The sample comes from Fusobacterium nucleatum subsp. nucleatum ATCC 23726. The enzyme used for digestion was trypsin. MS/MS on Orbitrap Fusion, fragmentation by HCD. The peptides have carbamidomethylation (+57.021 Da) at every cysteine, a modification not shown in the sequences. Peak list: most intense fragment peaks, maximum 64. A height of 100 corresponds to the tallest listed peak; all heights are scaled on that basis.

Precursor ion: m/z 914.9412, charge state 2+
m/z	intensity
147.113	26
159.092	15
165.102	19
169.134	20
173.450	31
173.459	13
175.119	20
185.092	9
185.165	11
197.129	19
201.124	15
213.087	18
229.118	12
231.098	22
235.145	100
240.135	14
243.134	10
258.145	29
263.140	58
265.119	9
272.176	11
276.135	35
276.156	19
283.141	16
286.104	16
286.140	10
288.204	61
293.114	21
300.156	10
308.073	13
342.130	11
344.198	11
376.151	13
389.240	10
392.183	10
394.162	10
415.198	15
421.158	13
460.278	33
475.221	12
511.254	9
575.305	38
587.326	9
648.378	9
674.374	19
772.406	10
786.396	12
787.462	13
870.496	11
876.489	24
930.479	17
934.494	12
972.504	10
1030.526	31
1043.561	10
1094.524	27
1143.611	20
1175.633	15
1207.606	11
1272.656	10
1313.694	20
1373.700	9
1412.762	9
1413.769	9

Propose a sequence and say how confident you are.
VYETEICM[+15.9949]LVDAIEK
How sure: confident

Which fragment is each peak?
147.113: y1 +K; 276.156: y2 +E; 389.240: y3 +I; 460.278: y4 +A; 575.305: y5 +D; 674.374: y6 +V; 787.462: y7 +L; 934.494: y8 +M[+15.9949]; 1094.524: y9 +C; 1207.606: y10 +I; 263.140: b2 +VY; 392.183: b3 +E; 258.145: y2-H2O; 870.496: y8-CH4SO; 1030.526: y9-CH4SO; 1143.611: y10-CH4SO; 1272.656: y11-CH4SO; 1373.700: y12-CH4SO; 475.221: b4-H2O; 235.145: a2; 286.140: int VDA; 300.156: int DAI; 376.151: int YET-H2O; 394.162: int YET; 421.158: int ICM[+15.9949]